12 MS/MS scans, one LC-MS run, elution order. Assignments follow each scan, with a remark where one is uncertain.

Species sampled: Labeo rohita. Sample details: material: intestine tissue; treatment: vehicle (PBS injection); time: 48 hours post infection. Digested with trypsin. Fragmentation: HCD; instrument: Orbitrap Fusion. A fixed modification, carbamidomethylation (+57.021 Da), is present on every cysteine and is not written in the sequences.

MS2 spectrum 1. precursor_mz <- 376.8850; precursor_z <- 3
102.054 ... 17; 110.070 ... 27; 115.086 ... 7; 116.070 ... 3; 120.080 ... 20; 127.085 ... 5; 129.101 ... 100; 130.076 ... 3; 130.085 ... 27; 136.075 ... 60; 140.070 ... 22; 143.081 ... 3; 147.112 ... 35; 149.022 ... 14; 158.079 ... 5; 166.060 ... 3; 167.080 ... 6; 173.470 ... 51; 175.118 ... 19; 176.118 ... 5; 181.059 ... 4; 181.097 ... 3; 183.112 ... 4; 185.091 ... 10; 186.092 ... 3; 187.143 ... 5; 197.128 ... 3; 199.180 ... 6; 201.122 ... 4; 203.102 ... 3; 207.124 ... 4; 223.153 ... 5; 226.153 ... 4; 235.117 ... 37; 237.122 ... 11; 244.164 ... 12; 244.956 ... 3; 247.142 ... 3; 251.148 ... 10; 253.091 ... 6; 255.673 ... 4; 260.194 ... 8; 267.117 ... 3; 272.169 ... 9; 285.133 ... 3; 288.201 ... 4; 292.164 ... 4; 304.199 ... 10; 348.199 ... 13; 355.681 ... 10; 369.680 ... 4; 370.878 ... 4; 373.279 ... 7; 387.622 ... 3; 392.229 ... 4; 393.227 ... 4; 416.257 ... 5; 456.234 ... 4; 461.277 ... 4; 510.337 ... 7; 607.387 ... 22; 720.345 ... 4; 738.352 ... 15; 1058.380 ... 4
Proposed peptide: ETYKPHLIK
Confidence: fairly high
Modified residues: none; Bonds covered: 5 of 8
Matched peaks: y1 = 147.112 | y2 = 260.194 | y3 = 373.279 | y3^2+ = 187.143 | y4 = 510.337 | y4^2+ = 255.673 | y5 = 607.387 | y5^2+ = 304.199 | y1-H2O = 129.101 | y1-NH3 = 130.085 | b6-H2O = 738.352 | b6-H2O^2+ = 369.680 | a1 = 102.054 | a2 = 203.102 | precursor-H2O^3+ = 370.878 | internal PHL = 348.199 | imm. H = 110.070 | imm. Y = 136.075

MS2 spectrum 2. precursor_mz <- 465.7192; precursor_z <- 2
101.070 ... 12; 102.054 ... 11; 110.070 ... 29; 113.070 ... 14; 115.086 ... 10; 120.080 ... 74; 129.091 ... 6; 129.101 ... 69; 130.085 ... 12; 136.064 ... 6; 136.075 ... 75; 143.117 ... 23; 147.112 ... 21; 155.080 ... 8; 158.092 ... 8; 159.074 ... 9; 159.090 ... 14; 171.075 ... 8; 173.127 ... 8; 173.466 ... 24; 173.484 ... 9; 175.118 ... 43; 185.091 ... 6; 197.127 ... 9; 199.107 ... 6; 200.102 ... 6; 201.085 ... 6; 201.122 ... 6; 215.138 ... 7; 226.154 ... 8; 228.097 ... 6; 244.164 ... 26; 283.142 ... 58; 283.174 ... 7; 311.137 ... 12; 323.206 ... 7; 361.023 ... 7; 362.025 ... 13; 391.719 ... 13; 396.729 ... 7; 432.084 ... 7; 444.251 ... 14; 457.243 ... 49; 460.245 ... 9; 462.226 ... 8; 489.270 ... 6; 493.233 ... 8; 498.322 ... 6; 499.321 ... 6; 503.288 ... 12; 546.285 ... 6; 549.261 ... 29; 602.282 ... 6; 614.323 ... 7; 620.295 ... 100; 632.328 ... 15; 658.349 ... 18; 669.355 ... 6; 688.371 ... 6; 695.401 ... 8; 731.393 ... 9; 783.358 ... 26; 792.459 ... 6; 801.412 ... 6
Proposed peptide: FYASTGER
Confidence: fairly high
Modified residues: none; Bonds covered: 5 of 7
Matched peaks: y1 = 175.118 | y4 = 462.226 | y5 = 549.261 | y6 = 620.295 | y7 = 783.358 | b2 = 311.137 | y1-NH3 = 158.092 | y6-H2O = 602.282 | a2 = 283.142 | internal AS = 159.074 | imm. E = 102.054 | imm. F = 120.080 | imm. Y = 136.075

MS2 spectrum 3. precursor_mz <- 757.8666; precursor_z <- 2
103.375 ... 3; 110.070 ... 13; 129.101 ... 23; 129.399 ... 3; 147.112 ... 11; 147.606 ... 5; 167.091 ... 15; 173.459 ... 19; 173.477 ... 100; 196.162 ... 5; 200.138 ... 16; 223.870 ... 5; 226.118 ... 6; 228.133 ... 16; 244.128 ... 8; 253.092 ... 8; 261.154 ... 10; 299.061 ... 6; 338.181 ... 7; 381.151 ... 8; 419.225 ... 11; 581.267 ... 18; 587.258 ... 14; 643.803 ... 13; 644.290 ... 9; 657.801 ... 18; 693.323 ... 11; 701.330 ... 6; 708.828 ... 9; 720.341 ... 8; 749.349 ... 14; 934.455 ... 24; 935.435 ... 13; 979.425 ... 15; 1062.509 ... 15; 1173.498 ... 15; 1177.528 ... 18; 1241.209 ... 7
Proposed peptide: unidentified

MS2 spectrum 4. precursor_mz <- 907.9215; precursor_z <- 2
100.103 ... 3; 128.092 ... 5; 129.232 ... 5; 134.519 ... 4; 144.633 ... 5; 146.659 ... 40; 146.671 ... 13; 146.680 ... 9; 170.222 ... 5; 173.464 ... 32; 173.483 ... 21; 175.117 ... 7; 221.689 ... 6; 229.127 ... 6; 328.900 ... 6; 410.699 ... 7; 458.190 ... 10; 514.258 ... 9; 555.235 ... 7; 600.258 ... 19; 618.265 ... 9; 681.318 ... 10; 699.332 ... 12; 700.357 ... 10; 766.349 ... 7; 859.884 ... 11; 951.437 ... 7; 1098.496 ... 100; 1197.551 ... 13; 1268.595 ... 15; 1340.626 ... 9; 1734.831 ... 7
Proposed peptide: GSETTAAVPGEDSVHTEK
Confidence: fairly high
Modified residues: none; Bonds covered: 5 of 17
Matched peaks: y4 = 514.258 | y6 = 700.357 | y10 = 1098.496 | y11 = 1197.551 | y12 = 1268.595 | b7 = 618.265 | b5-H2O = 458.190 | b7-H2O = 600.258 | b8-H2O = 699.332

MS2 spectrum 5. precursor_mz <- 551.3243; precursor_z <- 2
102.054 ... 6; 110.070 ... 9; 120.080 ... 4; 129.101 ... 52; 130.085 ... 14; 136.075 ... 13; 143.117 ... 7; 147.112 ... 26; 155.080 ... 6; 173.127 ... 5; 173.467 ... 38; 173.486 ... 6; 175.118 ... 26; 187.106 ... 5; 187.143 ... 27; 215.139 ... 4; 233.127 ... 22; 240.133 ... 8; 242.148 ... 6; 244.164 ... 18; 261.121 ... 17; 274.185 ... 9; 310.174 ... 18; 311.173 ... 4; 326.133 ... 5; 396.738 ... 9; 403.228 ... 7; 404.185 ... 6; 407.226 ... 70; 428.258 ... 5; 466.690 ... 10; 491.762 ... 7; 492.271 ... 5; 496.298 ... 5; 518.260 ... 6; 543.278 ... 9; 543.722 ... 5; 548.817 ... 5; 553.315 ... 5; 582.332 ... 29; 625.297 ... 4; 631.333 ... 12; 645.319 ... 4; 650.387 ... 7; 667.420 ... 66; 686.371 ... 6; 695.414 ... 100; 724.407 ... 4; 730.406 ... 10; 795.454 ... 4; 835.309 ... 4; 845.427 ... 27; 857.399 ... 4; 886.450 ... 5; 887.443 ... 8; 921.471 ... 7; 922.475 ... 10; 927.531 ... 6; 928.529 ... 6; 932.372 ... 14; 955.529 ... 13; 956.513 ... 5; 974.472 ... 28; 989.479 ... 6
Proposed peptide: ALRSLPGYPK
Confidence: low
Matched peaks: y1 = 147.112 | y2 = 244.164 | y3 = 407.226 | b4 = 428.258 | b7 = 695.414 | b9 = 955.529 | y1-H2O = 129.101 | y1-NH3 = 130.085 | a7 = 667.420 | a9 = 927.531 | imm. Y = 136.075 | a9 13C = 928.529

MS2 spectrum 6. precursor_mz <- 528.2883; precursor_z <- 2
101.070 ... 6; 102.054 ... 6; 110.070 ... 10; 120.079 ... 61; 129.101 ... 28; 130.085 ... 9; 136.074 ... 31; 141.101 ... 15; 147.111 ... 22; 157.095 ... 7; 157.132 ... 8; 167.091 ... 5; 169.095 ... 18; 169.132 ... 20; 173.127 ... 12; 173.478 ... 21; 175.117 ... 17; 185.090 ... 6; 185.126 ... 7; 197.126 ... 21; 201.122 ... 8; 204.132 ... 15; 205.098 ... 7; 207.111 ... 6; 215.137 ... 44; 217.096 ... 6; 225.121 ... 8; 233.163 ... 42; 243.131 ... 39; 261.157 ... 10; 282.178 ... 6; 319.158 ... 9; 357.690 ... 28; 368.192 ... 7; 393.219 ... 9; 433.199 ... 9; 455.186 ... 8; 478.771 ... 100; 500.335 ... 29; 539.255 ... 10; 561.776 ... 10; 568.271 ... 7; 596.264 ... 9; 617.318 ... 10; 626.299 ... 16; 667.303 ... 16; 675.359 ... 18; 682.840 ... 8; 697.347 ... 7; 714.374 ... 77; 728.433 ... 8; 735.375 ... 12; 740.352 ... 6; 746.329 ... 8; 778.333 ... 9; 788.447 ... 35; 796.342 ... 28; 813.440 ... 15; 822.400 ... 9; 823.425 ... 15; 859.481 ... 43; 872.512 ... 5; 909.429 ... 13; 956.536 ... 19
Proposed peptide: ELVPNDQLK
Confidence: medium
Matched peaks: y1 = 147.111 | y5 = 617.318 | y6 = 714.374 | y6^2+ = 357.690 | y7 = 813.440 | b2 = 243.131 | y1-H2O = 129.101 | y1-NH3 = 130.085 | y6-NH3 = 697.347 | b2-H2O = 225.121 | a1 = 102.054 | a2 = 215.137 | internal PNDQ = 455.186 | internal PNDQL = 568.271 | imm. Q = 101.070
Another precursor seems to contribute: FSSPVNYSR, charge 2, m/z 528.76; its peaks: y1 = 175.117 | y4 = 539.255 | y6 = 735.375 | y7 = 822.400 | y8 = 909.429

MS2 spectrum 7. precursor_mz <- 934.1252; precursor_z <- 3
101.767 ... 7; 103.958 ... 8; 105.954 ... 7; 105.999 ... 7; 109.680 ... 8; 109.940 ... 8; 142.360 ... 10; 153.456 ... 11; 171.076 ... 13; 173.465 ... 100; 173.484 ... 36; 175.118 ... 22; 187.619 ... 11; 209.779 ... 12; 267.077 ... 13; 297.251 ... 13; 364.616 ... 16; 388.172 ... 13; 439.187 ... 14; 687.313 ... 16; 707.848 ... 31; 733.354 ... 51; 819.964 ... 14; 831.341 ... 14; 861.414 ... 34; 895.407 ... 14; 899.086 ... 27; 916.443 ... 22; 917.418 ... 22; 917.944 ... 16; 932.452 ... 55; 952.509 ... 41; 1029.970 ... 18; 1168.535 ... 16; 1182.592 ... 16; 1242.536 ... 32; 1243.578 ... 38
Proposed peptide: not identified

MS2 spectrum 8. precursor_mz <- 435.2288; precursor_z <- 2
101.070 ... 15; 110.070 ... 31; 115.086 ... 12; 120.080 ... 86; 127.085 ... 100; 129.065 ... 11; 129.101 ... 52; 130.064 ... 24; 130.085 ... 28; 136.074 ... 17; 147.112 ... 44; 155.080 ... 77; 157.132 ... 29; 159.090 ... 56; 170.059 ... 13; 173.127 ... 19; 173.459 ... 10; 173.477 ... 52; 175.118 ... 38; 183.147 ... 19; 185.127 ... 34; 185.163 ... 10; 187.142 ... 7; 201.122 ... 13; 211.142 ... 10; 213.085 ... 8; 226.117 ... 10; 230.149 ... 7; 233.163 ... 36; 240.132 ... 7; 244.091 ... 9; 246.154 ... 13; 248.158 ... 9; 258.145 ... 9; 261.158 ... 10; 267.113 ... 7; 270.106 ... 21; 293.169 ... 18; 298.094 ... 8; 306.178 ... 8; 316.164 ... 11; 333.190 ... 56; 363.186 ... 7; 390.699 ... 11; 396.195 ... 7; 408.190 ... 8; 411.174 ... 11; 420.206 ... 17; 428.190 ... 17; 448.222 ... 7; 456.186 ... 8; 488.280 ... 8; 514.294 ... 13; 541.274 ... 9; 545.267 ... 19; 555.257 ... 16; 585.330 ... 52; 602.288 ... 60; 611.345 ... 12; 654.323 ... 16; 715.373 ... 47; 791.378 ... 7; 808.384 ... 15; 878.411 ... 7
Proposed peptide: GPLGPDWK
Confidence: fairly high
Modified residues: none; Bonds covered: 5 of 7
Matched peaks: y1 = 147.112 | y2 = 333.190 | y4 = 545.267 | y5 = 602.288 | y6 = 715.373 | b2 = 155.080 | y1-H2O = 129.101 | y1-NH3 = 130.085 | y2-NH3 = 316.164 | a2 = 127.085 | internal GPD = 270.106 | internal GPDW = 456.186 | imm. W = 159.090

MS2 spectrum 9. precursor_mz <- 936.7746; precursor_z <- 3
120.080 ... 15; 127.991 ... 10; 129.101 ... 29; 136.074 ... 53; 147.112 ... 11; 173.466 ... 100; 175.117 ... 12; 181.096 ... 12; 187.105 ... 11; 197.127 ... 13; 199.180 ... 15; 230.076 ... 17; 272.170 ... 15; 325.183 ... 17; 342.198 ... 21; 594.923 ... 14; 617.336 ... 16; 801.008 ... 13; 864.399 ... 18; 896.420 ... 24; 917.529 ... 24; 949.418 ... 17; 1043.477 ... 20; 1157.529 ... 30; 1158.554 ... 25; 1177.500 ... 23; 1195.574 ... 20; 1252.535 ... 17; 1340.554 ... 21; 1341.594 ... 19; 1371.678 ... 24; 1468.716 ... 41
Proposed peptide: NDTKPGSEYANYPTINFSSLFADEK
Confidence: fairly high
Modified residues: none; Bonds covered: 8 of 24
Matched peaks: y1 = 147.112 | y8 = 896.420 | y9 = 1043.477 | y10 = 1157.529 | y12 = 1371.678 | y13 = 1468.716 | b2 = 230.076 | b11 = 1177.500 | b12 = 1340.554 | y1-H2O = 129.101 | y15-H2O^2+ = 864.399 | imm. F = 120.080 | imm. Y = 136.074

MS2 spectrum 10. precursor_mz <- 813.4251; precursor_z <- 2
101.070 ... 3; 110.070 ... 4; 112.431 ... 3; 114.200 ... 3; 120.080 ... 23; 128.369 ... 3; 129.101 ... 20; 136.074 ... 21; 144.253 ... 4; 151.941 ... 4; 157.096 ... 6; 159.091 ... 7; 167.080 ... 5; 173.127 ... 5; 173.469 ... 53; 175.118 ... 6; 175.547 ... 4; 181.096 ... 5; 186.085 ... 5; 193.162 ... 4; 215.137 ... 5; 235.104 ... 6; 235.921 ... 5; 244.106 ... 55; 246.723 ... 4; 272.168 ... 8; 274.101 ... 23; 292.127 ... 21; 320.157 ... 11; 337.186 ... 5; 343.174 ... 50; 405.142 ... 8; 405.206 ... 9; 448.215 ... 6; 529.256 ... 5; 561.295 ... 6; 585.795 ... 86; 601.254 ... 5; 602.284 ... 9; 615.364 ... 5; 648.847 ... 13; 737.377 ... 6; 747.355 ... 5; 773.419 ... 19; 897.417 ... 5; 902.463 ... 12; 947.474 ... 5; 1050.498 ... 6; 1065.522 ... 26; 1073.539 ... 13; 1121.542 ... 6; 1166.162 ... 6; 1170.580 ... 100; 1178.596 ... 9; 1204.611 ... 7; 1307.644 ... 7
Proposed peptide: GWVIPPFNLPENSR
Confidence: fairly high
Modified residues: none; Bonds covered: 6 of 13
Matched peaks: y1 = 175.118 | y5 = 602.284 | y9 = 1073.539 | y10 = 1170.580 | y10^2+ = 585.795 | b2 = 244.106 | b3 = 343.174 | imm. F = 120.080 | imm. W = 159.091

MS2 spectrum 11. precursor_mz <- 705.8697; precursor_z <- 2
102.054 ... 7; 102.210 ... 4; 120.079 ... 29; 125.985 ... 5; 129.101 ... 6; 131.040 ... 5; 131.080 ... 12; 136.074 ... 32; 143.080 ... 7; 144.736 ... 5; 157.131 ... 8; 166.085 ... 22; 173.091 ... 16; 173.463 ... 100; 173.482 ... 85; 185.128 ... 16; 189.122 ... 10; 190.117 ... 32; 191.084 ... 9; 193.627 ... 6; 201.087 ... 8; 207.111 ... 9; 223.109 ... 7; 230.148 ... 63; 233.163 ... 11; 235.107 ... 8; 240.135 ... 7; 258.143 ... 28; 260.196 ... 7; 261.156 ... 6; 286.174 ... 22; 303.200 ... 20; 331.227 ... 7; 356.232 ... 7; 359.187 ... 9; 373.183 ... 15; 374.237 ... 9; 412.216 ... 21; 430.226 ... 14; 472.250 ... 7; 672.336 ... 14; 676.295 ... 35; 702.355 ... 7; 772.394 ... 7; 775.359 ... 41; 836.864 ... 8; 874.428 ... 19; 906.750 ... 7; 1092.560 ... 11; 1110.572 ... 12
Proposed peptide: no confident match

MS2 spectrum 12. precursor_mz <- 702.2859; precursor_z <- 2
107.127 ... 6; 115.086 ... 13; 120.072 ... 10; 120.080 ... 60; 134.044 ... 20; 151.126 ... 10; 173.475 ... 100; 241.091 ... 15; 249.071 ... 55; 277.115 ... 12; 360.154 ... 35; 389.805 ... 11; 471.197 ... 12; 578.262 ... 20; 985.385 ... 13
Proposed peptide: SDFEPFDFAVDD
Confidence: fairly high
Modified residues: none; Bonds covered: 3 of 11
Matched peaks: y1 = 134.044 | y2 = 249.071 | b8 = 985.385 | internal PFD = 360.154 | internal PFDFA = 578.262 | imm. F = 120.080